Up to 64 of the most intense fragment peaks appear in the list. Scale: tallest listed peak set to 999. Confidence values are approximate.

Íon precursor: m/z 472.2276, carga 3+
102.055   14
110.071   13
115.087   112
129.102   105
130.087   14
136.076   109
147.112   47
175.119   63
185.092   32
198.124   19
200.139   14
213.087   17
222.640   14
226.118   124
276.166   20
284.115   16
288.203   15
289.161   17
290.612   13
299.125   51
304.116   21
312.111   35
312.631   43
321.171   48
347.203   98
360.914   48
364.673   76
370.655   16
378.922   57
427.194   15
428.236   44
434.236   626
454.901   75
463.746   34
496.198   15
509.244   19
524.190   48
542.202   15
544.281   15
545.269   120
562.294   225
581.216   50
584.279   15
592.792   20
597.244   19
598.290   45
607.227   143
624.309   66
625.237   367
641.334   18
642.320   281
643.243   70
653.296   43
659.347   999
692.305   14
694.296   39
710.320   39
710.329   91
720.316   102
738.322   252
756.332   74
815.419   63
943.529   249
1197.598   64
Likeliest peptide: ETC(pam)HTLPQSATR
Certainty: medium
Competing matches: -
Peaks accounted for: 102.06 a1, 110.07 imm H, 175.12 y1, 198.12 internal-PQ-CO, 213.09 b2-H2O, 226.12 internal-PQ, 276.17 y2, 284.12 internal-C(pam)H-CO, 312.11 internal-C(pam)H, 321.17 y6-H2O²⁺, 347.20 y3, 427.19 b7²⁺, 428.24 y8-H2O²⁺, 434.24 y4, 524.19 b4-H2O, 542.20 b4, 544.28 y5-H2O, 545.27 y5-NH3, 562.29 y5, 584.28 y10-NH3²⁺, 592.79 y10²⁺, 625.24 b5-H2O, 641.33 y6-H2O, 642.32 y6-NH3, 643.24 b5, 659.35 y6, 738.32 b6-H2O, 756.33 b6

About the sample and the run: The sample under study is from Arabidopsis thaliana. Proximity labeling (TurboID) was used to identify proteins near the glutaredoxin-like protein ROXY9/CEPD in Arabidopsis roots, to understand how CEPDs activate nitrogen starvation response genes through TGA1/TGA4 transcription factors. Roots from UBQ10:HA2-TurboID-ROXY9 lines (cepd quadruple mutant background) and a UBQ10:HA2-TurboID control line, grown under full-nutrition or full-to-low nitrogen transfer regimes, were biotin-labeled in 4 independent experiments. The sample: strain: Col-0; material: root; treatment: biotin 150 µM, 1 h; extract: streptavidin pull-down of biotinylated proteins. Digest: trypsin. Mass spectrometer used: Q Exactive HF. The peak lists were processed by MaxQuant, which moves fragments of known charge to their 1+ m/z.